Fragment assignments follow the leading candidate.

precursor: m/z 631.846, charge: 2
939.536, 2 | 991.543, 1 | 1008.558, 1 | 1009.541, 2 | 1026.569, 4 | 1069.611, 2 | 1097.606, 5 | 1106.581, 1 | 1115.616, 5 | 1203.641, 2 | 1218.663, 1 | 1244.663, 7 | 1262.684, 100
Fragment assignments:
y10 1106.581
b8 939.536
b9 +S 1026.569
b10 +A 1097.606
b9-H2O 1008.558
a10 1069.611
precursor 1262.684
Call: RPRTEVSLSAF (0.90)
Molecular formula: C55H91N17O17
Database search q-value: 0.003
Source protein: Trafficking protein particle complex subunit 5 (TRAPPC5, Q8IUR0)
Position in protein: 19-29
Species: Homo sapiens
Neutral mass: 1261.677 Da

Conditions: Species of origin: Homo sapiens. Recorded for this sample: strain: C1R.B*07:02; material: B-lymphoblastoid cells; genotype: transfected with HLA-B*07:02; treatment: uninfected; extract: HLA class I peptides immunopurified with W6/32 antibody; fraction: pool 9. The spectra come from peptides that were not subjected to protease digestion. Instrument for these spectra: Q Exactive.